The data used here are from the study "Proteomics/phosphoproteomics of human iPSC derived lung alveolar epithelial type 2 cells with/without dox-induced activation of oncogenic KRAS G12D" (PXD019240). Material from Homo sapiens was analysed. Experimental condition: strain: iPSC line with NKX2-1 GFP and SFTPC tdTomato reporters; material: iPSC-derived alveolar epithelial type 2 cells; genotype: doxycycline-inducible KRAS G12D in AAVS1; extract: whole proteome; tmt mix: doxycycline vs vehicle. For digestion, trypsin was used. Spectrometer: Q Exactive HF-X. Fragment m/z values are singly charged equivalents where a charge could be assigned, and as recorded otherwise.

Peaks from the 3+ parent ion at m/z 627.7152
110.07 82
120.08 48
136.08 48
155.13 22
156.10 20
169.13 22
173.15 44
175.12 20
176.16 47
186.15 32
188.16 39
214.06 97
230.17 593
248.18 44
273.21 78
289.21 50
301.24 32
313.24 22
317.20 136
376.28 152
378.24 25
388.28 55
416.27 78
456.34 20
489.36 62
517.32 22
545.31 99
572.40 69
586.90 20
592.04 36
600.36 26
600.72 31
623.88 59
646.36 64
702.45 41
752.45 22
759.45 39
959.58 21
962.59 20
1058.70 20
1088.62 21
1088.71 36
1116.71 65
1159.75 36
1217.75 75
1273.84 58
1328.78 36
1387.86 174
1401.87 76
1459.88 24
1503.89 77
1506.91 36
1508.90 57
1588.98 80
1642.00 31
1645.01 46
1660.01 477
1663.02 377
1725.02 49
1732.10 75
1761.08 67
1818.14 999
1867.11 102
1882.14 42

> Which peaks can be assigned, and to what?
230.17: intact tag
289.21: a1
317.20: b1
376.28: y1
388.28: a2
416.27: b2
489.36: y2
517.32: a3
545.31: b3
572.40: y3-CH4SO
646.36: b4
759.45: b5
1058.70: y5-CH4SO
1088.71: a6
1116.71: b6
1328.78: b8-CH4SO
1401.87: y8-CH4SO

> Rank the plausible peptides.
  (tmt)-SVETLK(tmt)EM(ox)IK(tmt) (very strong)

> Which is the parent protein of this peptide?
Pyruvate kinase PKM (PKM, P14618), residues 57 to 66.

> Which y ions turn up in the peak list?
y1 and y2.